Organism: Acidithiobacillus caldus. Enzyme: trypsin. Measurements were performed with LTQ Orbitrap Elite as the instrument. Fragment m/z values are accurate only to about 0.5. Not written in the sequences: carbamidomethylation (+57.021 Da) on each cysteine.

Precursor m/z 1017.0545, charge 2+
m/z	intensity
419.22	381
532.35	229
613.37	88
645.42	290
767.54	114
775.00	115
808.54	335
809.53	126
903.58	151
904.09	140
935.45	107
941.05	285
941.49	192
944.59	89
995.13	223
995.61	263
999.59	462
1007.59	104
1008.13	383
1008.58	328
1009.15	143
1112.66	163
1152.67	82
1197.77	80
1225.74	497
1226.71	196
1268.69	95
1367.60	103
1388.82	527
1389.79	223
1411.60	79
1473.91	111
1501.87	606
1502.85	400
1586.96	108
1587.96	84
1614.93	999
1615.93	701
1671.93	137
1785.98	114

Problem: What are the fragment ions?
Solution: y4 = 419.22; y5 = 532.35; b6 = 613.37; y6 = 645.42; y13++ = 775.00; y7 = 808.54; y8-H2O or y16++ = 903.58; prec-H2O++ = 1008.13; b10 = 1112.66; b11 = 1225.74; b11 iso1 = 1226.71; b12 = 1388.82; b12 iso1 = 1389.79; b13 = 1501.87; b13 iso1 = 1502.85; a14 = 1586.96; b14 = 1614.93; b14 iso1 = 1615.93; b15 = 1671.93; b16 = 1785.98

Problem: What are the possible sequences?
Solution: VQGAEQTLREIYLIGNTK (high, 99%)

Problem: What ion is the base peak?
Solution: At m/z 1614.93: b14, corresponding to the first 14 residues (VQGAEQTLREIYLI), charge 1+.

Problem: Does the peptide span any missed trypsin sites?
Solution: The chain stayed uncut after R9, which makes 1.

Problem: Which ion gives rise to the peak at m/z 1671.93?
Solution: The ion observed at m/z 1671.93 is b15. It represents the first 15 residues (VQGAEQTLREIYLIG), charge 1+.